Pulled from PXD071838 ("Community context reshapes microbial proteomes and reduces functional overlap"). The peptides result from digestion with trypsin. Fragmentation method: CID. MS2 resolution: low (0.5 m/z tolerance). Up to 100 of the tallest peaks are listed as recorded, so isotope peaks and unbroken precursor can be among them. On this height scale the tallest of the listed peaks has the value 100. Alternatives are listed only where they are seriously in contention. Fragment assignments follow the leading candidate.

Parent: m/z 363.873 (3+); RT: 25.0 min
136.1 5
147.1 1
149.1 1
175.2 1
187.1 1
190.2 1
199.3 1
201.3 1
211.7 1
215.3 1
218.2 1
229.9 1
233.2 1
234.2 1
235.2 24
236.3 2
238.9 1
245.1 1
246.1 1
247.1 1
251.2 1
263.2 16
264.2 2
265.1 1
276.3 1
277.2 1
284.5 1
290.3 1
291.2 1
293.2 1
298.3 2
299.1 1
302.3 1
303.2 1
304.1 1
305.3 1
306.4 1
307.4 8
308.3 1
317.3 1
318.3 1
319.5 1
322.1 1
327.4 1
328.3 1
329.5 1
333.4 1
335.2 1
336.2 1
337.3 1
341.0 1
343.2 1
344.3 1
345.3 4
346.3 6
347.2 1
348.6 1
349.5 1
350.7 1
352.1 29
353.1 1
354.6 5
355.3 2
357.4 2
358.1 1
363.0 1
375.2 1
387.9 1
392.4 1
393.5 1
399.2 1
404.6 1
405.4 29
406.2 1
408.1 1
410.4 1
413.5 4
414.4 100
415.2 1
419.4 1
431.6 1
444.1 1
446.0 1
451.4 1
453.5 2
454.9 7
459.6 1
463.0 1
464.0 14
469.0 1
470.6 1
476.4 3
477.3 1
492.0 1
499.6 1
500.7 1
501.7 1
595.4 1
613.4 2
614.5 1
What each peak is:
476.4  y4+
307.4  y5++
414.4  y7++
464.0  y8++
263.2  b2+
298.3  y5-H2O++
405.4  y7-H2O++
454.9  y8-H2O++
346.3  b3-H2O+
235.2  a2+
Match: YVTIHTVTR (99%)
Monoisotopic mass: 1088.5978 Da
Bonds covered: 4 of 8
Protein's organism: Butyrivibrio fibrisolvens
Observed mass: 1088.597 Da
Residues whose order the peaks leave open: T3-I4, T6-R9